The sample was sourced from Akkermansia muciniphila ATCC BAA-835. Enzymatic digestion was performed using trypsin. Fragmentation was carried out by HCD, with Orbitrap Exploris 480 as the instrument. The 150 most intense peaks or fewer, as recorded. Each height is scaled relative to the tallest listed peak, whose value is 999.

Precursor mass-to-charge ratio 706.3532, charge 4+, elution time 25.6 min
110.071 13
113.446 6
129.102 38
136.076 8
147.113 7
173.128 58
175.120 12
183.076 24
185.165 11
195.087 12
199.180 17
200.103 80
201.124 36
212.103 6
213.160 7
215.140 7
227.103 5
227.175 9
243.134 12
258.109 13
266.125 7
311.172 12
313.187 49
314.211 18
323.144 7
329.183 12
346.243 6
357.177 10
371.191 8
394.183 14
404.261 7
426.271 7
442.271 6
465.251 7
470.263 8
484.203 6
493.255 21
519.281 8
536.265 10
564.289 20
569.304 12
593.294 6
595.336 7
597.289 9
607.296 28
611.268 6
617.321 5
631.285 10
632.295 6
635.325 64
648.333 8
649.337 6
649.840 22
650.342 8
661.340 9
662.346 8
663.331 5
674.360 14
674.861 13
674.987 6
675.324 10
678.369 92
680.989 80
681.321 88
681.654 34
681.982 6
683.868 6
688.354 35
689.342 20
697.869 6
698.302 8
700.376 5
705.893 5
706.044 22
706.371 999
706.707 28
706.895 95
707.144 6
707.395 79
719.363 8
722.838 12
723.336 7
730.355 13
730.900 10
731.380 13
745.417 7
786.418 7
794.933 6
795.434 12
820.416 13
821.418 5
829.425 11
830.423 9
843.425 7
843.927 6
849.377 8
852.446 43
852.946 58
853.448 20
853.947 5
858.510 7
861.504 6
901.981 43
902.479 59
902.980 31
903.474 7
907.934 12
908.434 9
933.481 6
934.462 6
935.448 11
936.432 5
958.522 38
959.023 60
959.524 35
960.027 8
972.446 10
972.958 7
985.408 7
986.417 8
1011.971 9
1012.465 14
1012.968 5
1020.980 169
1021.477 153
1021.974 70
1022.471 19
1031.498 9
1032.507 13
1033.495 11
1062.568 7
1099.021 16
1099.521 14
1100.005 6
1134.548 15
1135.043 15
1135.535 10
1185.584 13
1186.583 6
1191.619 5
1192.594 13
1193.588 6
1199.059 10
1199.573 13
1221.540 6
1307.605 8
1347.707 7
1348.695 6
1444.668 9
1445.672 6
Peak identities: 110.071 [imm(H)], 175.120 [y1], 183.076 [b2-NH3], 200.103 [b2], 258.109 [int(EAG)], 313.187 [b3], 357.177 [int(EAGV)], 371.191 [int(EQI)], 404.261 [y3], 426.271 [b4], 484.203 [int(PEEQ)], 519.281 [y4], 597.289 [int(PEEQI)], 648.333 [y5], 649.337 [y5 M+1], 680.989 [y18³⁺], 681.321 [y18³⁺ M+1], 681.654 [y18³⁺ M+2], 681.982 [y18³⁺ M+3], 719.363 [y6], 722.838 [y13²⁺], 723.336 [y13²⁺ M+1], 820.416 [y7], 821.418 [y7 M+1], 907.934 [y16²⁺], 908.434 [y16²⁺ M+1], 935.448 [y8], 972.446 [y17²⁺], 1011.971 [y18-H2O²⁺], 1012.465 [y18-NH3²⁺], 1012.968 [y18-NH3²⁺ M+1], 1020.980 [y18²⁺], 1021.477 [y18²⁺ M+1], 1021.974 [y18²⁺ M+2], 1022.471 [y18²⁺ M+3], 1031.498 [y9-NH3], 1099.021 [y20²⁺], 1099.521 [y20²⁺ M+1], 1134.548 [y21²⁺], 1135.043 [y21²⁺ M+1], 1192.594 [y11], 1193.588 [y11 M+1], 1199.059 [y22²⁺], 1307.605 [y12], 1444.668 [y13], 1445.672 [y13 M+1]
Top candidate: AQLIEAGVPEEQIHDSGLDTAEDTKR, very strong
PTMs: none | Chemical formula: C118H192N34O46 | Calculated monoisotopic mass: 2821.3730 Da | Precursor error: +3.8 ppm | Matched intensity: 29% | From protein: Laccase domain-containing protein (Amuc_1498, B2UL47) | Location: 173-198 | Species: Akkermansia muciniphila | Neutral mass: 2821.384 Da | Order not shown by the fragments: A1-Q2, G7-V8, E11-I13, S16-L18, T24-K25